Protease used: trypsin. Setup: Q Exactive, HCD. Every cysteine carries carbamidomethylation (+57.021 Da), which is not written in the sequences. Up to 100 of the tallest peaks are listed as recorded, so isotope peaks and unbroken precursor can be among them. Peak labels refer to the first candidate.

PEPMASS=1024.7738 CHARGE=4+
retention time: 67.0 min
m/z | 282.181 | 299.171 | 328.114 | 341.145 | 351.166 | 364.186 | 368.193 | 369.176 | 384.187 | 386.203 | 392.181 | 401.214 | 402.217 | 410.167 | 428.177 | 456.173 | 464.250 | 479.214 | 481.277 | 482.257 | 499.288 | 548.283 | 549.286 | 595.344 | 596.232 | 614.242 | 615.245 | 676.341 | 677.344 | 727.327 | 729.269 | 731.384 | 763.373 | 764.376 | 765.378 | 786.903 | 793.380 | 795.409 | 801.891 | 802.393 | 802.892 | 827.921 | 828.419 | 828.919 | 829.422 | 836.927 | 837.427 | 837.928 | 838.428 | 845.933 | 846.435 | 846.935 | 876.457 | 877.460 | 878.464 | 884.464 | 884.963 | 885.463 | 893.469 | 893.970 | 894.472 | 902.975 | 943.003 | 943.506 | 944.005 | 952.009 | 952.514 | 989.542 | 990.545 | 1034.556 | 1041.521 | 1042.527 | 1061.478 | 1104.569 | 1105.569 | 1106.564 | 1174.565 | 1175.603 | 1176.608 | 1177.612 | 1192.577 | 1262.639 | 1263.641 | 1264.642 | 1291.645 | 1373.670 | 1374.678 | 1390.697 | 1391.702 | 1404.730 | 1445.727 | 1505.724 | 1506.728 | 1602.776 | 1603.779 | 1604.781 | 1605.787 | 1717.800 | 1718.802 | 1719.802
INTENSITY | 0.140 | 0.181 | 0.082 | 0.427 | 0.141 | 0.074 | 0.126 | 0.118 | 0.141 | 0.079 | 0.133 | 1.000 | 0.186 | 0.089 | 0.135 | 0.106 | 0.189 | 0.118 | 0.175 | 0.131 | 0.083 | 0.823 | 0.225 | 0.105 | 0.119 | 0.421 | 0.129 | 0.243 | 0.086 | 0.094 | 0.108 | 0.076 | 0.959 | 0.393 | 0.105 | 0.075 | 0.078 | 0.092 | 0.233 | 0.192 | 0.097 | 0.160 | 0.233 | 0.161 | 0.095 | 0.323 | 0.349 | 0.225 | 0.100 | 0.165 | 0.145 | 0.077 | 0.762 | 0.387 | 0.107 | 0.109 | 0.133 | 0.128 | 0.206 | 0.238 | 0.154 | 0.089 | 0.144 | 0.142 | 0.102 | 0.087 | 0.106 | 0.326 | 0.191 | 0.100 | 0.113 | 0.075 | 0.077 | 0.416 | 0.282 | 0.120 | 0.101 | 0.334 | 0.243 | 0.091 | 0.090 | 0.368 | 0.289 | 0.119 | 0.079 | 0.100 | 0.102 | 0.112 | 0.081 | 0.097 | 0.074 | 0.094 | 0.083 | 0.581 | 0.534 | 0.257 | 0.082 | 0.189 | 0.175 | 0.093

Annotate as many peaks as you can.
  401.214 y3 +PER
  548.283 y4 +F
  676.341 y5 +Q
  763.373 y6 +S
  876.457 y7 +L
  989.542 y8 +I
  1104.569 y9 +D
  1175.603 y10 +A
  1262.639 y11 +S
  1390.697 y12 +Q
  1505.724 y13 +D
  1602.776 y14 +P
  801.891 y14++
  1717.800 y15 +D
  299.171 b3 +QVA
  386.203 b4 +S
  499.288 b5 +I
  731.384 b13++
  795.409 b14++ +Q
  845.933 b15++ +T
  952.009 b17++ +IV
  384.187 y3-NH3
  1373.670 y12-NH3
  793.380 y14-NH3++
  368.193 b4-H2O
  369.176 b4-NH3
  481.277 b5-H2O
  482.257 b5-NH3
  595.344 b6-NH3
  786.903 b14-NH3++
  836.927 b15-H2O++
  893.469 b16-H2O++
  943.003 b17-H2O++
  328.114 DPD internal
  341.145 PDQ internal
  364.186 LSY internal
  392.181 YLD internal
  428.177 PDQS internal
  456.173 DPDQ internal
  479.214 SYLD internal
  614.242 PDQSAD internal
  402.217 y3 isotope
  549.286 y4 isotope
  615.245 PDQSAD internal isotope
  677.344 y5 isotope
  764.376 y6 isotope
  765.378 y6 2nd isotope
  802.393 y14++ isotope
  802.892 y14++ 2nd isotope
  837.427 b15-H2O++ isotope
  837.928 b15-H2O++ 2nd isotope
  838.428 b15-H2O++ 3rd isotope
  846.435 b15++ isotope
  846.935 b15++ 2nd isotope
  877.460 y7 isotope
  878.464 y7 2nd isotope
  893.970 b16-H2O++ isotope
  894.472 b16-H2O++ 2nd isotope
  943.506 b17-H2O++ isotope
  944.005 b17-H2O++ 2nd isotope
  952.514 b17++ isotope
  990.545 y8 isotope
  1105.569 y9 isotope
  1106.564 y9 2nd isotope
  1176.608 y10 isotope
  1177.612 y10 2nd isotope
  1263.641 y11 isotope
  1264.642 y11 2nd isotope
  1374.678 y12-NH3 isotope
  1391.702 y12 isotope
  1506.728 y13 isotope
  1603.779 y14 isotope
  1604.781 y14 2nd isotope
  1605.787 y14 3rd isotope
  1718.802 y15 isotope
  1719.802 y15 2nd isotope

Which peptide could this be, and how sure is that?
  QVASIIMNEHPQIQTIVLSYLDPDQSADILSQFPER	0.99

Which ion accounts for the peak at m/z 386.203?
The peak at m/z 386.203 is assigned to b4, which represents the first 4 residues (QVAS), charge 1+.

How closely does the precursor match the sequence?
By calculation the m/z is 1024.7729, which means an error of +0.9 ppm.